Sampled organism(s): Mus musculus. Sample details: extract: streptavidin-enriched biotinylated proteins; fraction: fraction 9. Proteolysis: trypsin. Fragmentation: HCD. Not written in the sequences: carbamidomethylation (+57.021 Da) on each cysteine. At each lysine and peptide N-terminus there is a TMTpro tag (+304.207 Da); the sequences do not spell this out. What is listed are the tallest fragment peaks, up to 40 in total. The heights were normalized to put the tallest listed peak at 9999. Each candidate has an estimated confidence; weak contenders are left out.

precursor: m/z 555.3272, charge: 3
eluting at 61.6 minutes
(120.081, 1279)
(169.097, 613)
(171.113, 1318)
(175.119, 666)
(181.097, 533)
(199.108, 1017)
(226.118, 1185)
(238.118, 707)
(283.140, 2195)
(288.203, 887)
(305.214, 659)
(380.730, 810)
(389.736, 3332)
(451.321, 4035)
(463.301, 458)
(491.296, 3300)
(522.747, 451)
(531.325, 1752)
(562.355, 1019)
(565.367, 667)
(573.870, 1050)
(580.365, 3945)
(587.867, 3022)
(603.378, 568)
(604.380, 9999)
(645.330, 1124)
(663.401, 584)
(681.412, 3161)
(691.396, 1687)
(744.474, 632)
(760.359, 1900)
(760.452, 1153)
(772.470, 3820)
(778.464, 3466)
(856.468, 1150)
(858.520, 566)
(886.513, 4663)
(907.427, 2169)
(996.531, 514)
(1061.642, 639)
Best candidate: WLPANPTEK - 99%
Modifications: only the fixed ones | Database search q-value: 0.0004 | From protein: Microtubule-associated protein 1A (Map1a, Q9QYR6) | Peptide ends: one end was not made by the enzyme
Fragment matches: 169.097 is internal PA | 171.113 is internal PT-CO | 181.097 is internal PT-H2O | 199.108 is internal PT | 283.140 is internal PAN | 305.214 is whole tag | 380.730 is y4-H2O++ | 389.736 is y4++ | 451.321 is y1 | 463.301 is a1 | 491.296 is b1 | 562.355 is y2-H2O | 580.365 is y2 | 604.380 is b2 | 663.401 is y3-H2O | 681.412 is y3 | 744.474 is a4 | 760.452 is y4-H2O | 772.470 is b4 | 778.464 is y4 | 858.520 is a5 | 886.513 is b5